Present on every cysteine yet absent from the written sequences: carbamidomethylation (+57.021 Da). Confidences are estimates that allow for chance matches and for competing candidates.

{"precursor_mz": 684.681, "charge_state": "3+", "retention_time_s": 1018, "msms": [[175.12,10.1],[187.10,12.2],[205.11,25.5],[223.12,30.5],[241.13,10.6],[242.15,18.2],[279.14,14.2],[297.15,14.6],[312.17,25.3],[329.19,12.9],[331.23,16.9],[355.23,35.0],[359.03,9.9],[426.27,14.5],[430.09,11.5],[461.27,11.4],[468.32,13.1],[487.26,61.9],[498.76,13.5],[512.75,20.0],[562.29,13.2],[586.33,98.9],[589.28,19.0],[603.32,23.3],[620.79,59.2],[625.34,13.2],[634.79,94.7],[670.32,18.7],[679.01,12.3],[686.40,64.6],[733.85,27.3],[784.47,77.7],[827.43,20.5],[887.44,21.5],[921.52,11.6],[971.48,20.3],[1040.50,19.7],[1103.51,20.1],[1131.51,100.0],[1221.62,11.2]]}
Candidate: EDARILESGCHVVVGTPGR (90%)
Backbone bonds with an ion: 9 of 18; Neutral mass: 2051.021 Da
Identified fragments:
- y1, 175.12
- y3, 329.19
- y5, 487.26
- y6, 586.33
- y8, 784.47
- y9, 921.52
- y9++, 461.27
- y17+++, 603.32
- b7, 827.43
- b9, 971.48
- b10, 1131.51
- b11++, 634.79
- b13++, 733.85
- y3-NH3, 312.17
- a10, 1103.51
- precursor-NH3+++, 679.01
- int(VVVG), 355.23

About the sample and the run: This one is from Drosophila melanogaster. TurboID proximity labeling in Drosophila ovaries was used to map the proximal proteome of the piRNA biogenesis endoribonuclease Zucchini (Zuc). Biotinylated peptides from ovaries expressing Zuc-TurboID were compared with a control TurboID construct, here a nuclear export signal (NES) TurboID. Sample details: material: ovary; genotype: transgenic Zucchini-TurboID; treatment: bait: Zucchini-TurboID; extract: streptavidin-enriched biotinylated peptides. Proteins were proteolysed with trypsin. Recorded with HCD fragmentation (instrument: Orbitrap Eclipse).